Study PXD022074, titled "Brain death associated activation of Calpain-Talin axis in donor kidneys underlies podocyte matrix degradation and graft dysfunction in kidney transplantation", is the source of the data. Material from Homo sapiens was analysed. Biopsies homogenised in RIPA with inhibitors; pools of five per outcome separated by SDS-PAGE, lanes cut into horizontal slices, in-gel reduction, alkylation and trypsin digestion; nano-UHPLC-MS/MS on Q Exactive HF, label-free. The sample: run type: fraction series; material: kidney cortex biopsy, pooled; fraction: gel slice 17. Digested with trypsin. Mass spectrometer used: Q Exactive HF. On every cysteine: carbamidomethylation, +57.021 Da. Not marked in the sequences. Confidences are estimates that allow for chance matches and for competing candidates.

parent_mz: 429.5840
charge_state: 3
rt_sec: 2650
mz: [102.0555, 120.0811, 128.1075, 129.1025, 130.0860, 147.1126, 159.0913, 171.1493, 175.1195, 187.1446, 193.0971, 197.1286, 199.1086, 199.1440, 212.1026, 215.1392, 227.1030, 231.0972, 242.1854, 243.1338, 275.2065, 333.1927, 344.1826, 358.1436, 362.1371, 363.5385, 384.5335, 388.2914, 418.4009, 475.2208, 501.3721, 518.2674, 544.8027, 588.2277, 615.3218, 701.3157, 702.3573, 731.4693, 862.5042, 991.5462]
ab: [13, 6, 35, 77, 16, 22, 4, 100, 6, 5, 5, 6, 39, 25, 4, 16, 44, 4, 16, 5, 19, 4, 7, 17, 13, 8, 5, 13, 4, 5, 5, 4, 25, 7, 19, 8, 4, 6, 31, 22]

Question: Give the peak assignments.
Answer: 147.1126: y1, 275.2065: y2, 388.2914: y3, 501.3721: y4, 731.4693: y6, 862.5042: y7, 991.5462: y8, 544.8027: y9++, 363.5385: y9+++, 199.1440: b2, 129.1025: y1-H2O, 130.0860: y1-NH3, 171.1493: a2, 197.1286: int(VP), 199.1086: int(PE-CO), 215.1392: int(EI-CO), 227.1030: int(PE), 231.0972: int(TE), 242.1854: int(LK), 243.1338: int(EI), 344.1826: int(TEI), 358.1436: int(PEM), 362.1371: int(EMT), 475.2208: int(MTEI), 588.2277: int(PEMTE), 701.3157: int(PEMTEI), 102.0555: immonium E

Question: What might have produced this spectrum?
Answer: VVPEMTEILKK
Confidence in the match: very strong
Not ruled out: none